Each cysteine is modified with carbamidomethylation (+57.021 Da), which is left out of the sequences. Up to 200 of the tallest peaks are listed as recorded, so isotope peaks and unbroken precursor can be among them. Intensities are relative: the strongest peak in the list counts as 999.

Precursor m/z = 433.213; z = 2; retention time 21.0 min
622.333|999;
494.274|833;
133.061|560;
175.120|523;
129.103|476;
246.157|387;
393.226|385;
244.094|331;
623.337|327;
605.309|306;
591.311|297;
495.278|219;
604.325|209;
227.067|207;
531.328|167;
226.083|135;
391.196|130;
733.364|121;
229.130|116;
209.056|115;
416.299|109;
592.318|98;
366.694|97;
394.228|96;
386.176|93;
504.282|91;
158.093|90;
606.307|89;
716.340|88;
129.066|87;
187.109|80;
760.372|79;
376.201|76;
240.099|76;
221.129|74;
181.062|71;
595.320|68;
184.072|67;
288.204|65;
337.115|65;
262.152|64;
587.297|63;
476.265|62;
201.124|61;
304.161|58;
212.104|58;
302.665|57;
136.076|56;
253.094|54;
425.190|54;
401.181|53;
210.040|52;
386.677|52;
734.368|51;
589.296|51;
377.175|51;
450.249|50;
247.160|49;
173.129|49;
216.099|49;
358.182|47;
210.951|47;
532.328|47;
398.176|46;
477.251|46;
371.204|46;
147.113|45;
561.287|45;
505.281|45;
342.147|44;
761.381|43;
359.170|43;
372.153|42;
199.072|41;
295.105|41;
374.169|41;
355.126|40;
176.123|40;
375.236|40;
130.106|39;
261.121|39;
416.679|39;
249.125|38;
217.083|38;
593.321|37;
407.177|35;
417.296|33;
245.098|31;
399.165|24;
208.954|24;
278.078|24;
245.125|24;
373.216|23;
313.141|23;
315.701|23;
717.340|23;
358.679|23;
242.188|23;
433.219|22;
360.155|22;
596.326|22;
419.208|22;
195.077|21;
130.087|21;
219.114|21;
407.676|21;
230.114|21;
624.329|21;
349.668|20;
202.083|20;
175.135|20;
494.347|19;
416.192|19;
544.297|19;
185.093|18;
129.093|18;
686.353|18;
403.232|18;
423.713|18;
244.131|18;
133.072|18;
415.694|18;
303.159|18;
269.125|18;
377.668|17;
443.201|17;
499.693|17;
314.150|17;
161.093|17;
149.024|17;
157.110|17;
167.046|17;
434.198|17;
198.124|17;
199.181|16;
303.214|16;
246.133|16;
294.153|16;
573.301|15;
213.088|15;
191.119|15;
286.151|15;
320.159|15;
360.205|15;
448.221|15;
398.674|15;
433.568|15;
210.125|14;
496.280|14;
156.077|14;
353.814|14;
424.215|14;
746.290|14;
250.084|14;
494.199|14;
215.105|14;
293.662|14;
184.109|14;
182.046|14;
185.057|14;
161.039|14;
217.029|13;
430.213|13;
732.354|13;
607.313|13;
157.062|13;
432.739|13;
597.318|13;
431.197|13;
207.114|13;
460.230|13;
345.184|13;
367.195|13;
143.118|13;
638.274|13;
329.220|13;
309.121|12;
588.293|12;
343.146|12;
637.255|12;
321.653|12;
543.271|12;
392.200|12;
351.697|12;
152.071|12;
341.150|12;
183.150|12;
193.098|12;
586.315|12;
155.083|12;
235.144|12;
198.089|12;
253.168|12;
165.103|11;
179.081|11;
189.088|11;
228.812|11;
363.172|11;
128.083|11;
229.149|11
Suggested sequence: DQQTFAR
Probability correct: 99%
Monoisotopic mass: 864.4090 Da
Cleavages seen: 5 of 6
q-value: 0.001
Taxon: Homo sapiens
Precursor neutral mass: 864.411 Da
Order not fixed by the main ion series: D1-Q2
Peak labels: 175.120 y1; 246.157 y2; 393.226 y3; 494.274 y4; 622.333 y5; 244.094 b2; 372.153 b3; 157.110 y1-H2O; 158.093 y1-NH3; 229.130 y2-NH3; 376.201 y3-NH3; 476.265 y4-H2O; 477.251 y4-NH3; 604.325 y5-H2O; 605.309 y5-NH3; 302.665 y5-H2O^2; 303.159 y5-NH3^2; 733.364 y6-NH3; 366.694 y6-H2O^2; 226.083 b2-H2O; 227.067 b2-NH3; 355.126 b3-NH3; 216.099 a2; 191.119 int FA-CO; 212.104 int QT-H2O; 219.114 int FA; 221.129 int TF-CO; 230.114 int QT; 249.125 int TF; 320.159 int TFA; 448.221 int QTFA; 176.123 y1 iso1; 245.098 b2 iso1; 247.160 y2 iso1; 367.195 y6-H2O^2 iso1; 394.228 y3 iso1; 495.278 y4 iso1; 496.280 y4 iso2; 606.307 y5-NH3 iso1; 607.313 y5-NH3 iso2; 623.337 y5 iso1; 734.368 y6-NH3 iso1

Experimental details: This one is from Homo sapiens. Sample details: material: lens fiber cells; extract: urea-insoluble fraction; lens region: inner nucleus. Proteins were cut into peptides with trypsin. MS2 spectra: HCD, acquired on Q Exactive.